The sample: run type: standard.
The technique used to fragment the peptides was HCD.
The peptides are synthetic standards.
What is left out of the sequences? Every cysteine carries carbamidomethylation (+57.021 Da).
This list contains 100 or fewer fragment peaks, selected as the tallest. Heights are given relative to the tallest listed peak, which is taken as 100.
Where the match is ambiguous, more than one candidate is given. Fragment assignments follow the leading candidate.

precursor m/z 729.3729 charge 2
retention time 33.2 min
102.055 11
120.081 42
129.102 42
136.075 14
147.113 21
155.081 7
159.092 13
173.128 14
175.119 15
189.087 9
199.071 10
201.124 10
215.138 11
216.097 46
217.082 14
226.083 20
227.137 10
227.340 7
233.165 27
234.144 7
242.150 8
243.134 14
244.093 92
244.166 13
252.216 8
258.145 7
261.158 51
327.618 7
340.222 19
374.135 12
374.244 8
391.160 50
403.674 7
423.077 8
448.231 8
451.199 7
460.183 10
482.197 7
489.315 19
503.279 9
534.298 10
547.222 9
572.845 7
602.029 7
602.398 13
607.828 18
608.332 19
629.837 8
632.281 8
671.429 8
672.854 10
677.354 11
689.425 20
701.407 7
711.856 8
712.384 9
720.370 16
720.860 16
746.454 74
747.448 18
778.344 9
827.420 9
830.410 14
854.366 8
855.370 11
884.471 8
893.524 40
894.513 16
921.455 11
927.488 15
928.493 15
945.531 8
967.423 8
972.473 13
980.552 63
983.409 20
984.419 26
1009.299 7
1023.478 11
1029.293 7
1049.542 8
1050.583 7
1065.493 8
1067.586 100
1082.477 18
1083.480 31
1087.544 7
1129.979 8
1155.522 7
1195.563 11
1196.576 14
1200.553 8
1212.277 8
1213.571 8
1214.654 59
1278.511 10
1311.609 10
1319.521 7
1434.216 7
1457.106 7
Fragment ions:
* 147.113 = y1 +K
* 489.315 = y4 +SRV
* 602.398 = y5 +I
* 689.425 = y6 +S
* 746.454 = y7 +G
* 893.524 = y8 +F
* 980.552 = y9 +S
* 1067.586 = y10 +S
* 534.298 = y10^2
* 1214.654 = y11 +F
* 607.828 = y11^2
* 244.093 = b2 +NE
* 391.160 = b3 +F
* 129.102 = y1-H2O
* 671.429 = y6-H2O
* 226.083 = b2-H2O
* 374.135 = b3-NH3
* 460.183 = b4-H2O
* 547.222 = b5-H2O
* 216.097 = a2
* 720.370 = parent-H2O^2
* 720.860 = parent-NH3^2
* 173.128 = int(SI-CO)
* 201.124 = int(SI)
* 258.145 = int(GSI)
* 102.055 = Imm-E
* 120.081 = Imm-F
* 608.332 = y11^2 isotope
Match: NEFSSFGSISRVK (prob. 0.99)
PTMs: none
Cleavages seen: 9 of 12
Neutral mass: 1456.731 Da
Residues whose order the peaks leave open: N1-E2, S10-V12